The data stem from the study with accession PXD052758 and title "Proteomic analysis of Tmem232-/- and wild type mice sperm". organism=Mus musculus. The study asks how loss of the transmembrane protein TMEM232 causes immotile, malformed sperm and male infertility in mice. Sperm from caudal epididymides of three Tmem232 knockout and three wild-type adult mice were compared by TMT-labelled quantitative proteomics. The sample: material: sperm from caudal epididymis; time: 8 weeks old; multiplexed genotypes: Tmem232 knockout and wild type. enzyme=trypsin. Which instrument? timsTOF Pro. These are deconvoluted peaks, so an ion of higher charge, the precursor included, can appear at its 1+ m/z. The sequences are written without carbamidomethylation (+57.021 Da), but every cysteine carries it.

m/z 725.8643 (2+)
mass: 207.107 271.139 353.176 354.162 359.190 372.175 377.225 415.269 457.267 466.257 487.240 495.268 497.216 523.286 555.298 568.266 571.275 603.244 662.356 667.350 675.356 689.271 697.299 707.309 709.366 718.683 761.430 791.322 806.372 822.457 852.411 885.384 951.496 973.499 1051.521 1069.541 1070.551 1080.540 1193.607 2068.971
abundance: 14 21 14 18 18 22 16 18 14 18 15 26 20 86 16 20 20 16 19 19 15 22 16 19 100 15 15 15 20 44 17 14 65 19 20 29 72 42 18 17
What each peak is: 523.286: y4 | 709.366: y5 +W | 822.457: y6 +I | 951.496: y7 +E | 1080.540: y8 +E | 1193.607: y9 +L | 359.190: y3-NH3 | 353.176: b3-H2O | 354.162: b3-NH3 | 372.175: int. LEE
Rank 1: EQLEEIWFTQK - almost certain, 99%
Theoretical neutral mass: 1449.7140 Da
Precursor mass error: +0.0 ppm
Share of listed intensity explained: 42%
Cleavages seen: 6 of 10
From protein: RIB43A-like with coiled-coils protein 2 (Ribc2, Q9D4Q1)
Species: Mus musculus
Precursor neutral mass: 1449.714 Da